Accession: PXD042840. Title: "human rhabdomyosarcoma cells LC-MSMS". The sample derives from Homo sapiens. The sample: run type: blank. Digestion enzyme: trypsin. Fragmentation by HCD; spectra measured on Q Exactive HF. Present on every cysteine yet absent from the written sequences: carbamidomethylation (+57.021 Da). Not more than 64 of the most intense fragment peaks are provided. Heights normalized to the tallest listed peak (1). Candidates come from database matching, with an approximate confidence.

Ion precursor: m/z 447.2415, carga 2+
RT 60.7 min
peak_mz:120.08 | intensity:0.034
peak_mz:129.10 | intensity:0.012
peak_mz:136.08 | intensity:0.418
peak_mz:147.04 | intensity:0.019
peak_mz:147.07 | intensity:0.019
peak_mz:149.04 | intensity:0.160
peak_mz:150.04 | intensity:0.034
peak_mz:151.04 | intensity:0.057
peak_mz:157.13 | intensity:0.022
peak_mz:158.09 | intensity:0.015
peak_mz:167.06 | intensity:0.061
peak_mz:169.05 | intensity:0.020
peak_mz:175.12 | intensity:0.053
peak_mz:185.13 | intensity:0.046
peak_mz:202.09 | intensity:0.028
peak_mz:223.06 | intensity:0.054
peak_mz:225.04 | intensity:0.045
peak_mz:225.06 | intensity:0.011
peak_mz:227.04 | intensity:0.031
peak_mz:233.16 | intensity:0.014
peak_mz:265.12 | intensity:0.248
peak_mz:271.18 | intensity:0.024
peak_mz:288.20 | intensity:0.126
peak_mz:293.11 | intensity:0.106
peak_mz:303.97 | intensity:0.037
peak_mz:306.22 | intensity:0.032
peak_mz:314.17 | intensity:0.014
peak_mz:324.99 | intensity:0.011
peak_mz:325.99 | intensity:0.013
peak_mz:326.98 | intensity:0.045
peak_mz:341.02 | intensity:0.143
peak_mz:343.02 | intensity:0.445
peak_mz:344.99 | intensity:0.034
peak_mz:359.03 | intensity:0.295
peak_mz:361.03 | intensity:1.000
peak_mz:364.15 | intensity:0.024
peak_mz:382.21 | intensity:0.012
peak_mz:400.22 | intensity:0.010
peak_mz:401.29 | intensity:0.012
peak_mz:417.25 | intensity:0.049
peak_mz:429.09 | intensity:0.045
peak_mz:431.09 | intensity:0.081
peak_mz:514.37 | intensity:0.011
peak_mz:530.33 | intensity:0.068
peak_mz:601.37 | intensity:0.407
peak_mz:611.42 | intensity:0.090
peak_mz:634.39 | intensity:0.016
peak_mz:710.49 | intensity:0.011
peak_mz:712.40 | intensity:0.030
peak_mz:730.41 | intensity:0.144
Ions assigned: 175.12 y1 +R, 288.20 y2 +I, 401.29 y3 +I, 530.33 y4 +E, 601.37 y5 +A, 730.41 y6 +E, 293.11 b2 +YE, 364.15 b3 +A, 158.09 y1-NH3, 271.18 y2-NH3, 712.40 y6-H2O, 265.12 a2, 314.17 int AEI, 136.08 imm. Y
Match: YEAEIIR
Confidence in the match: possible
Could also be: EYAEIIR - unlikely
The peaks leave doubt about the order of one residue pair.
Neutral mass: 892.468 Da